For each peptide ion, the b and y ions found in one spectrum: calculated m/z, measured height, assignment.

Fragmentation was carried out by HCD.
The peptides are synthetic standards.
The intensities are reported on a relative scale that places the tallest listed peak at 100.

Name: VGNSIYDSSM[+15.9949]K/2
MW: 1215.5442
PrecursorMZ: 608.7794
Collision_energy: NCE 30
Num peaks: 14
147.113 4 y1
157.097 14 b2
271.140 14 b3
294.148 6 y2
358.172 14 b4
381.180 6 y3
468.212 20 y4
471.256 2 b5
583.239 22 y5
746.303 100 y6
859.387 26 y7
946.419 24 y8
1060.462 8 y9
1117.483 24 y10

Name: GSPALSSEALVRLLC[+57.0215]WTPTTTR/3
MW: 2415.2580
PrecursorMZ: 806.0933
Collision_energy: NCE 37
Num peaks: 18
175.119 28 y1
313.151 12 b4
575.315 20 y5
676.362 6 y6
702.874 7 y11 2+
752.409 7 y12 2+
808.951 7 y13 2+
844.469 33 y14 2+
862.442 6 y7
908.991 10 y15 2+
952.507 43 y16 2+
996.023 100 y17 2+
1022.472 13 y8
1052.565 67 y18 2+
1088.083 42 y19 2+
1135.556 11 y9
1136.609 13 y20 2+
1248.641 11 y10

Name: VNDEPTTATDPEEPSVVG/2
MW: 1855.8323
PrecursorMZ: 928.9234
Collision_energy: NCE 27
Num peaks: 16
175.108 16 y2
214.119 7 b2
274.176 5 y3
329.146 14 b3
458.188 33 b4
458.261 100 y5
656.289 10 b6
757.336 19 b7
813.399 50 y8
828.373 31 b8
1029.474 4 y10
1044.448 54 b10
1100.511 4 y11
1270.543 15 b12
1399.586 56 b13
1583.671 5 b15